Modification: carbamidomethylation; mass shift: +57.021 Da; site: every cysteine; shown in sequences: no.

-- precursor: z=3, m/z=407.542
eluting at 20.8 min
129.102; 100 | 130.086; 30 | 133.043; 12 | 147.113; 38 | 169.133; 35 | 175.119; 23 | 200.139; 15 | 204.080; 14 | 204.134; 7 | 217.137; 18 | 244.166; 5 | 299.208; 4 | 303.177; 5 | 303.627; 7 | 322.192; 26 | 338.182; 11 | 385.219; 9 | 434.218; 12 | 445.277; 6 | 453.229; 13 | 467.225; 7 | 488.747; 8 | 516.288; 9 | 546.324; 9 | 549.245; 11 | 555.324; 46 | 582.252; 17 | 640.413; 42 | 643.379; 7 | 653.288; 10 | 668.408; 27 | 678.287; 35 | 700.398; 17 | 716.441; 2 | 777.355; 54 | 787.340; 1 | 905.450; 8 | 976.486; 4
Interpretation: LMAKVEDMQR
ID confidence: 0.99
PTMs: none | Elemental formula: C50H89N15O16S2 | Calculated monoisotopic mass: 1219.6053 Da | Matched intensity: 28% | Bond coverage: 8 of 9 | From protein: Golgin subfamily A member 3 (GOLGA3, Q08378) | Residues: 515-524 | Measured neutral mass: 1219.604 Da | Residues whose order the peaks leave open: L1-M2
Fragment ions:
y1 175.119
y2 303.177
y3 434.218
y4 549.245
y5 678.287
y6 777.355
y7 905.450
y7++ 453.229
y8 976.486
y8++ 488.747
a2 217.137
int(AKV) 299.208

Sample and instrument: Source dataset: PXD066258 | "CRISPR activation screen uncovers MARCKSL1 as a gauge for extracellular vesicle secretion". Source organism: Homo sapiens. The protein sample was treated with trypsin for digestion. Fragmentation mode: HCD.